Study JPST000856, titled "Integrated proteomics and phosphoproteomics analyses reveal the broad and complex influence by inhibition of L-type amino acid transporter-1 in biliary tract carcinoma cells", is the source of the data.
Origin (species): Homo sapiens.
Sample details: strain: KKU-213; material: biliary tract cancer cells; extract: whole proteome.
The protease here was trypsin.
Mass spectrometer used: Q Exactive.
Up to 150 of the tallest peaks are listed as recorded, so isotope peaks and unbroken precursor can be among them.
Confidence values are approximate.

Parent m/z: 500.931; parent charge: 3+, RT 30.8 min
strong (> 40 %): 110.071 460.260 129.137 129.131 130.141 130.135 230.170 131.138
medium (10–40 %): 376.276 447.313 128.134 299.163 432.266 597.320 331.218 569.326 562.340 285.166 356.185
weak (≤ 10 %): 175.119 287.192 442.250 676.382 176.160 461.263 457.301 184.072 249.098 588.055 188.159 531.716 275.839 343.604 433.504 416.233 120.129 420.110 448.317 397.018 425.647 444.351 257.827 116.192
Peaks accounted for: 110.071: Imm-H, 460.260: b2, 129.137: reporter ion, 129.131: reporter ion, 130.141: reporter ion, 130.135: reporter ion, 230.170: whole tag, 131.138: reporter ion, 376.276: y1, 447.313: y2, 128.134: reporter ion, 299.163: b3++, 432.266: a2, 597.320: b3, 331.218: b1, 569.326: a3, 562.340: y3, 356.185: b4++, 442.250: b2-H2O, 676.382: y4, 461.263: b2 13C, 448.317: y2 13C
Proposed sequence: (+229.16)-TEHNNNDAK(+229.16) [99%]
Modifications: a TMT 6/10/11-plex tag on the N-terminus and a TMT 6/10/11-plex tag on K9
Calculated monoisotopic mass: 1499.7734 Da
Observed mass: 1499.771 Da
Residues whose order the peaks leave open: none